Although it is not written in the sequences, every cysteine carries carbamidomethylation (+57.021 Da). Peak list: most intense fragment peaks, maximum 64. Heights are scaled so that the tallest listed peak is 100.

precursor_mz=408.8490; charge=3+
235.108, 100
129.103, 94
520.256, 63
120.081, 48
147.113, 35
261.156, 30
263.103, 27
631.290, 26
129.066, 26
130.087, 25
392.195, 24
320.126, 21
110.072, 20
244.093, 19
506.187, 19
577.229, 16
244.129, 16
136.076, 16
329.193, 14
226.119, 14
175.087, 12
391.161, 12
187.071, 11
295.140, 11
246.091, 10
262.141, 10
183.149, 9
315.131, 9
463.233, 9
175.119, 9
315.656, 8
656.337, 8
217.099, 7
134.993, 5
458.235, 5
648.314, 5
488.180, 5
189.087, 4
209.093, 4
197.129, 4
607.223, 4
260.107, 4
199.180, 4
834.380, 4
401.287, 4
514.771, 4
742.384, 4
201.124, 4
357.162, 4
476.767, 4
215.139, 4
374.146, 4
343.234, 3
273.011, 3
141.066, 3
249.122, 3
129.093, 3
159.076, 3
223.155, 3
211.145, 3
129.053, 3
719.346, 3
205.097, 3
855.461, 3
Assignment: DFGADAQGAMNK [confident, 99%]
Elemental formula: C50H77N15O19S | Calculated mass: 1223.5241 Da | Mass error: +0.9 ppm | Intensity explained: 75% | Backbone bonds with an ion: 10 of 11 | Source protein: Myoglobin (MB, P02144) | Protein's organism: Homo sapiens | Measured neutral mass: 1223.525 Da
Fragment annotation: 235.11 a2; 129.10 y1-H2O; 520.26 y5; 120.08 F immonium; 147.11 y1; 261.16 y2; 263.10 b2; 631.29 y6-NH3; 129.07 internal-GA; 130.09 y1-NH3; 392.20 y3; 320.13 b3; 244.09 internal-GAD; 506.19 b5; 577.23 b6; 244.13 y2-NH3; 391.16 b4; 187.07 internal-AD; 246.09 internal-MN; 315.13 internal-DAQ; 463.23 y4; 648.31 y6; 488.18 b5-H2O; 260.11 internal-GAM; 834.38 y8; 159.08 internal-AD-CO; 719.35 y7; 205.10 internal-FG

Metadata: This one is from Homo sapiens. The experiment used HCD for fragmentation.